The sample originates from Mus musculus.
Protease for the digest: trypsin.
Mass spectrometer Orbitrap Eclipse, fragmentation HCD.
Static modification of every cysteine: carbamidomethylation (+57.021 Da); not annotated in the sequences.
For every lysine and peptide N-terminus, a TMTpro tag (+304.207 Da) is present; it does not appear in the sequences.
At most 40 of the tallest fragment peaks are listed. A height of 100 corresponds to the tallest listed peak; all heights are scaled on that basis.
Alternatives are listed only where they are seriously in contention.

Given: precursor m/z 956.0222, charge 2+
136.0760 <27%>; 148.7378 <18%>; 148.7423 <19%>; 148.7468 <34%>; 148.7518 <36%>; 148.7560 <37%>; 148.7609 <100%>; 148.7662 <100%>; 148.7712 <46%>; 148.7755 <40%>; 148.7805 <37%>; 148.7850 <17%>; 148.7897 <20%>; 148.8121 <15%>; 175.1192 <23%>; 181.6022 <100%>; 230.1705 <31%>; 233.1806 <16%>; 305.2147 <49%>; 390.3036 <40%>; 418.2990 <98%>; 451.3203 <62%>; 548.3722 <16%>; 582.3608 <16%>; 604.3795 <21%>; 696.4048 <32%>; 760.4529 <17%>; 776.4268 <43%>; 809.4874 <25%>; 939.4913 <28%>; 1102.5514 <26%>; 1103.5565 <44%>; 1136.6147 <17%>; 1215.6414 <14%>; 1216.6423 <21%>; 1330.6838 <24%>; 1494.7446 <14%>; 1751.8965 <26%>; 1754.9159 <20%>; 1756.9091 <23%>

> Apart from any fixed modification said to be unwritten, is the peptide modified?
None to report.

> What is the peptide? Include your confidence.
#1 LWGDYYINMK (99%)

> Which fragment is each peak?
b1+ 418.2990 | y1+ 451.3203 | intact tag 305.2147 | b4+ 776.4268 | a1+ 390.3036 | y3+ 696.4048 | b5+ 939.4913 | imm(Y) 136.0760 | b6+ 1102.5514 | y4+ 809.4874 | b2+ 604.3795 | b7+ M+1 1216.6423 | y2+ 582.3608 | b7+ 1215.6414

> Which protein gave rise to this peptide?
Elongation factor-like GTPase 1 (Efl1, Q8C0D5), residues 267 to 276.

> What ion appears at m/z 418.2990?
m/z 418.2990: b1+, the first residue (L), charge 1+.

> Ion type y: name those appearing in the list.
y1, y2, y3 and y4.